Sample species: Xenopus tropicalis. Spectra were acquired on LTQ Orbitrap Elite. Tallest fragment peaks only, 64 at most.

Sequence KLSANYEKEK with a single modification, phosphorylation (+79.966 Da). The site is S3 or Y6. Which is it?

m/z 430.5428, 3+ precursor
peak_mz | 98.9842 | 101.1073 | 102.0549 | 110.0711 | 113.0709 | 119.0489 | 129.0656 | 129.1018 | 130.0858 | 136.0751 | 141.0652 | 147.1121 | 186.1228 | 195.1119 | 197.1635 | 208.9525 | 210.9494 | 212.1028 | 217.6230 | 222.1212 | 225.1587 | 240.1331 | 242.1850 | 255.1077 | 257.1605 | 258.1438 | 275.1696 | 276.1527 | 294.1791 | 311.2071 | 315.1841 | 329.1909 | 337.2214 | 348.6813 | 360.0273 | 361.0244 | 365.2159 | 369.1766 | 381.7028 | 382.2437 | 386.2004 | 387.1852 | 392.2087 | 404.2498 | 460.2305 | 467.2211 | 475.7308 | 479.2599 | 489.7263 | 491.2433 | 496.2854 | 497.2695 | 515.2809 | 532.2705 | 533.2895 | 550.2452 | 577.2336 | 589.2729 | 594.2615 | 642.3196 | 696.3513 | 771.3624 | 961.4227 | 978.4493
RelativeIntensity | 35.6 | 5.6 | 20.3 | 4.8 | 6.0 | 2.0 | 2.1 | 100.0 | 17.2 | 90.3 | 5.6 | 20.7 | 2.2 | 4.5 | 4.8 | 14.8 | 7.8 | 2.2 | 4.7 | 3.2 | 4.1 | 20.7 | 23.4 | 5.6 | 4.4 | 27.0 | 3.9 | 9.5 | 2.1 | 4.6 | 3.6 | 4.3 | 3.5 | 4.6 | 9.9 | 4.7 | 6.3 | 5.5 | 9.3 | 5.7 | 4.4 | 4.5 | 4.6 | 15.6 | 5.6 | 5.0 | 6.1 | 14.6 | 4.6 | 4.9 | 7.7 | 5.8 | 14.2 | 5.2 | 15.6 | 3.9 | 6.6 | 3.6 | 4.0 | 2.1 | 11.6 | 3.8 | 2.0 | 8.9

With the modification on S3 there is a fit to y5++ at 348.6813, b5+ at 594.2615 and y5+ at 696.3513; with it on Y6 there is not. The modification lies on S3, hence KLS[Phospho]ANYEKEK.

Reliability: secure, 99%
Ions assigned:
* 101.1073 = a1+
* 102.0549 = imm(E)
* 129.1018 = y1-H2O+
* 130.0858 = y1-NH3+
* 136.0751 = imm(Y)
* 147.1121 = y1+
* 225.1587 = b2-NH3+
* 242.1850 = b2+
* 258.1438 = y2-H2O+
* 276.1527 = y2+
* 311.2071 = b3-H3PO4+
* 348.6813 = y5++
* 369.1766 = internal-EKE-H2O
* 382.2437 = b4-H3PO4+
* 387.1852 = internal-EKE
* 404.2498 = y3+
* 475.7308 = y8-H3PO4++
* 496.2854 = b5-H3PO4+
* 515.2809 = y4-H2O+
* 532.2705 = y9-H3PO4++
* 533.2895 = y4+
* 550.2452 = internal-YEKE
* 577.2336 = b5-NH3+
* 594.2615 = b5+
* 696.3513 = y5+